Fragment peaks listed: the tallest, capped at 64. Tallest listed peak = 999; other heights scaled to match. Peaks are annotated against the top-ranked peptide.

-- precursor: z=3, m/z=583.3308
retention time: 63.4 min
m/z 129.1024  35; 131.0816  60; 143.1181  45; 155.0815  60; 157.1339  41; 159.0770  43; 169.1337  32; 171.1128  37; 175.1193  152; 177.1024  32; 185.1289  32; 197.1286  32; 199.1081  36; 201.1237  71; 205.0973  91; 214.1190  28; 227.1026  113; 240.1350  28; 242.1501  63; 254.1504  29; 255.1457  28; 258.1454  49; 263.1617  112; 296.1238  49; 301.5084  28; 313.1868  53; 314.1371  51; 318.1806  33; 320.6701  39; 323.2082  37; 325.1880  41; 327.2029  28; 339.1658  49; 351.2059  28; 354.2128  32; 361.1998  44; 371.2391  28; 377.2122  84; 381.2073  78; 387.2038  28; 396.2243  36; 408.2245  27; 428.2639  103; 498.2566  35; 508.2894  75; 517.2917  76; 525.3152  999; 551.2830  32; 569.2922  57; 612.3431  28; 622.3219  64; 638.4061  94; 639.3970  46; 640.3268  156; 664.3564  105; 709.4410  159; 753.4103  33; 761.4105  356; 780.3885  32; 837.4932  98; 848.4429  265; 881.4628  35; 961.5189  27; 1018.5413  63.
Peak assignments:
131.0816	a2
159.0770	b2
175.1193	y1
214.1190	AAA internal
254.1504	GPV internal
263.1617	y5 2+
296.1238	PES-H2O internal
313.1868	ALQ internal
314.1371	PES internal
327.2029	IAAA internal
351.2059	PGPV internal
354.2128	y3-NH3
371.2391	y3
428.2639	y4
498.2566	PESIA internal
508.2894	y5-NH3
525.3152	y5
569.2922	PESIAA internal
638.4061	y6
709.4410	y7
780.3885	b9-H2O
837.4932	y8
Call: GTPESIAAALQALPGPVR [0.90]
Precursor error: +4.4 ppm; Matched intensity: 47%; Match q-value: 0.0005; Order not shown by the fragments: G1-T2, P3-L10, P16-V17
Apparently also in the isolation window: FGISPFGVWR, 2+, precursor 583.31. Ions: b2 205.0973, b3 318.1806, y2 361.1998, y4 517.2917, y5 664.3564, y6 761.4105, y7 848.4429

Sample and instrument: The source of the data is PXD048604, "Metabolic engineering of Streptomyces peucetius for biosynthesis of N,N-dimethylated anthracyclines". In terms of species, the sample is from Streptomyces peucetius subsp. caesius. The enzyme used for digestion was trypsin. MS/MS on Q Exactive HF, fragmentation by HCD.